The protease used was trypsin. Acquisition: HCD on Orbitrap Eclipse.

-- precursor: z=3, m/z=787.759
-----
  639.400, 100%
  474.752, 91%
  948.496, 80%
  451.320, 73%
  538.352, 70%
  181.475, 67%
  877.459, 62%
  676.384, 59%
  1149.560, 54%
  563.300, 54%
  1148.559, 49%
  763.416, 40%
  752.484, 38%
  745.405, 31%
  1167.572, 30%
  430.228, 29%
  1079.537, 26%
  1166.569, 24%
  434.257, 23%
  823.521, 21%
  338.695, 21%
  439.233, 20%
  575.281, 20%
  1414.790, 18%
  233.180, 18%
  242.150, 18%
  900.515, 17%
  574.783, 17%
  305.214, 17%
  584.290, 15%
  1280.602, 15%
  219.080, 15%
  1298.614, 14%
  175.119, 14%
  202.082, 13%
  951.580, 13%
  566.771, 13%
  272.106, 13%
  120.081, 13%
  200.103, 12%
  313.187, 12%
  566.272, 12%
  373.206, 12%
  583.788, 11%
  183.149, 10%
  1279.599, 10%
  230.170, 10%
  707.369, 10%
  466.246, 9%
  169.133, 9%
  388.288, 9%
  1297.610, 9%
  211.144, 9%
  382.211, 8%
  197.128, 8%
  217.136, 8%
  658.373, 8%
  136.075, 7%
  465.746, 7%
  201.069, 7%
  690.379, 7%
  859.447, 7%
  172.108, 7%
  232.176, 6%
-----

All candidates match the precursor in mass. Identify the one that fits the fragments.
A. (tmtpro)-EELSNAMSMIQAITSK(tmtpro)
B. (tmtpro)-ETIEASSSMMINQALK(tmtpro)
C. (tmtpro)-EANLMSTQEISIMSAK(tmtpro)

A fits best. Matches among the b and y ions: 15 for A, 2 for B and 2 for C.

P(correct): 99%
Fragment annotation: 172.108 [int QA-CO], 200.103 [int QA], 201.069 [int MS-H2O], 202.082 [int SN], 219.080 [int MS], 242.150 [int IQ], 305.214 [whole tag], 313.187 [int IQA], 373.206 [int AITS], 434.257 [b1], 451.320 [y1], 538.352 [y2], 563.300 [b2], 639.400 [y3], 658.373 [b3-H2O], 676.384 [b3], 745.405 [b4-H2O], 752.484 [y4], 763.416 [b4], 823.521 [y5], 859.447 [b5-H2O], 877.459 [b5], 948.496 [b6], 951.580 [y6], 1079.537 [b7], 1148.559 [b8-H2O], 1149.560 [b8-H2O M+1], 1166.569 [b8], 1167.572 [b8 M+1], 1279.599 [b9-H2O], 1280.602 [b9-H2O M+1], 1297.610 [b9]